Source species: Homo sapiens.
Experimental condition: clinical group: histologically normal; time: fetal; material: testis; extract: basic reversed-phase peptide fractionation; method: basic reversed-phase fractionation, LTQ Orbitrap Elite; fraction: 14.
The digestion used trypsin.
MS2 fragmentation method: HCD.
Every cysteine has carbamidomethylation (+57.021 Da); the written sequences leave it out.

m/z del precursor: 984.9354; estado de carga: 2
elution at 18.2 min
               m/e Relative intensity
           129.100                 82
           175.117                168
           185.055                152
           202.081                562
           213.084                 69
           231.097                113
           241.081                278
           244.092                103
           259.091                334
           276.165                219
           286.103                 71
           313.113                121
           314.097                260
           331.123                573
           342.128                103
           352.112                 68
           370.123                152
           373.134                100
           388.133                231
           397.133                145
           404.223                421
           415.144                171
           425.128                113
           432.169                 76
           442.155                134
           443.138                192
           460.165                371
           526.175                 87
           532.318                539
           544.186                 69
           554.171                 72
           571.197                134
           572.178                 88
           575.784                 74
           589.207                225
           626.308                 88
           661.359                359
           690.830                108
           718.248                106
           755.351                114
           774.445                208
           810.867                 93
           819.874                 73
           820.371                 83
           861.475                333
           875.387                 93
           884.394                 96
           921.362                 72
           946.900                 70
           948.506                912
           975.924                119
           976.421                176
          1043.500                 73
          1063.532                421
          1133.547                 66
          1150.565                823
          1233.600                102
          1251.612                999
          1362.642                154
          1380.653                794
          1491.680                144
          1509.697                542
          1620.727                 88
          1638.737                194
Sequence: SNEEEETSDSSLEKQTR - firm, 99%
Mods: none
Formula: C76H125N23O38
Monoisotopic mass: 1967.8556 Da
Share of listed intensity explained: 92%
Bond coverage: 15 of 16
Species: Homo sapiens
Explained peaks: 175.117 (y(1)), 276.165 (y(2)), 404.223 (y(3)), 532.318 (y(4)), 661.359 (y(5)), 774.445 (y(6)), 861.475 (y(7)), 948.506 (y(8)), 1063.532 (y(9)), 1150.565 (y(10)), 575.784 (y(10)²⁺), 1251.612 (y(11)), 626.308 (y(11)²⁺), 1380.653 (y(12)), 690.830 (y(12)²⁺), 1509.697 (y(13)), 755.351 (y(13)²⁺), 1638.737 (y(14)), 819.874 (y(14)²⁺), 884.394 (y(15)²⁺), 202.081 (b(2)), 331.123 (b(3)), 460.165 (b(4)), 589.207 (b(5)), 718.248 (b(6)), 1133.547 (y(10)-NH3), 1233.600 (y(11)-H2O), 1362.642 (y(12)-H2O), 1491.680 (y(13)-H2O), 1620.727 (y(14)-H2O), 810.867 (y(14)-H2O²⁺), 875.387 (y(15)-H2O²⁺), 185.055 (b(2)-NH3), 313.113 (b(3)-H2O), 314.097 (b(3)-NH3), 442.155 (b(4)-H2O), 443.138 (b(4)-NH3), 571.197 (b(5)-H2O), 572.178 (b(5)-NH3), 432.169 (a(4)), 975.924 (p-H2O²⁺), 976.421 (p-NH3²⁺), 213.084 (int ET-H2O), 231.097 (int ET), 241.081 (int EE-H2O), 244.092 (int NE), 259.091 (int EE), 370.123 (int EEE-H2O), 373.134 (int NEE), 388.133 (int EEE), 820.371 (y(14)²⁺ 13C)